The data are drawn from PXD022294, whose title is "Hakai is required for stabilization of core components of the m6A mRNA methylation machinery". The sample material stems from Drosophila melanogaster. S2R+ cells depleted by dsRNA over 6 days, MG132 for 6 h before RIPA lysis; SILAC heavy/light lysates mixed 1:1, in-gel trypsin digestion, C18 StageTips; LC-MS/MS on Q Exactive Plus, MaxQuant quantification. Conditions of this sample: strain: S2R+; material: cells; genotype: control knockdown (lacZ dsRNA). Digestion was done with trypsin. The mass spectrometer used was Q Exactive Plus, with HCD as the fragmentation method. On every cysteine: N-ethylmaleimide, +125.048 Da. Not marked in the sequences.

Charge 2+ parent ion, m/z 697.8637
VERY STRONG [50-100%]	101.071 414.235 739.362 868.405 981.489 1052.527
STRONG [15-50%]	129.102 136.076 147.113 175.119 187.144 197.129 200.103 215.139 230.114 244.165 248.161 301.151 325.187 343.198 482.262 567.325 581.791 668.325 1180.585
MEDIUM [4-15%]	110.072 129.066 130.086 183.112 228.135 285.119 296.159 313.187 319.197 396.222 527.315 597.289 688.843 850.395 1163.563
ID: LTQAIQ[+0.9840]AADYATK
Match confidence: confident
Lower-ranked matches: none
Chemical formula: C61H99N15O22; Calculated monoisotopic mass: 1393.7089 Da; Error: +2.8 ppm; Share of listed intensity explained: 86%; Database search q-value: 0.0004; Order not fixed by the main ion series: L1-T2
Fragment matches: 101.071 -> immonium Q; 129.102 -> y1-H2O; 130.086 -> y1-NH3; 136.076 -> immonium Y; 147.113 -> y1; 187.144 -> a2; 197.129 -> b2-H2O; 200.103 -> internal-QA; 215.139 -> b2; 230.114 -> internal-TQ; 248.161 -> y2; 301.151 -> internal-TQA; 313.187 -> internal-QAI; 319.197 -> y3; 325.187 -> b3-H2O; 343.198 -> b3; 396.222 -> b4-H2O; 414.235 -> b4; 482.262 -> y4; 527.315 -> b5; 581.791 -> y11-H2O^2; 597.289 -> y5; 668.325 -> y6; 739.362 -> y7; 850.395 -> y8-H2O; 868.405 -> y8; 981.489 -> y9; 1052.527 -> y10; 1163.563 -> y11-NH3; 1180.585 -> y11